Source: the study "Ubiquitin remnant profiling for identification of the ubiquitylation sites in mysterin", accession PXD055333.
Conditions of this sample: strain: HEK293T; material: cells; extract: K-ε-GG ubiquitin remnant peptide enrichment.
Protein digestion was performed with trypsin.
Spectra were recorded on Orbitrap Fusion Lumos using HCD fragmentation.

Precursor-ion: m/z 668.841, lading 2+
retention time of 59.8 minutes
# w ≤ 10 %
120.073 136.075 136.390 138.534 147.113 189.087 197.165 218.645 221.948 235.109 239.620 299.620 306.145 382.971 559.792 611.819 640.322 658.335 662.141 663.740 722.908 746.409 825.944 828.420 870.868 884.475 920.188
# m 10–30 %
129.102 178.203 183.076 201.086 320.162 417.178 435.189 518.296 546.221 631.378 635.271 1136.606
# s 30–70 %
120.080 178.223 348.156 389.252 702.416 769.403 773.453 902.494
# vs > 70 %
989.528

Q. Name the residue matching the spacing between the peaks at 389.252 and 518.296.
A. Gap of 129.044 observed, consistent with residue mass 129.043 for glutamate (E).

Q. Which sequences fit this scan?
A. [Acetyl]-SAFSEAALEK[GG]K
Conf.: almost certain

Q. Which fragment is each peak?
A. 120.08 [immonium F] | 129.10 [y(1)-H2O] | 147.11 [y(1)] | 183.08 [b(2)-H2O] | 201.09 [b(2)] | 235.11 [internal-FS] | 306.15 [internal-AFS] | 320.16 [a(3)] | 348.16 [b(3)] | 389.25 [y(2)] | 417.18 [b(4)-H2O] | 435.19 [b(4)] | 518.30 [y(3)] | 546.22 [b(5)-H2O] | 559.79 [y(9)-H2O 2+] | 631.38 [y(4)] | 635.27 [b(6)] | 702.42 [y(5)] | 773.45 [y(6)] | 884.48 [y(7)-H2O] | 902.49 [y(7)] | 989.53 [y(8)] | 1136.61 [y(9)]

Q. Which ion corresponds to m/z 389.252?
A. At m/z 389.252 the ion is y(2), which denotes the last 2 residues (KK), charge 1+.

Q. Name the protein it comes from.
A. Regulation of nuclear pre-mRNA domain-containing protein 1A (RPRD1A, Q96P16), residues 2 to 12.

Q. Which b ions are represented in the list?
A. b2, b3, b4 and b6.

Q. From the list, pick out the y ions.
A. y1, y2, y3, y4, y5, y6, y7, y8 and y9.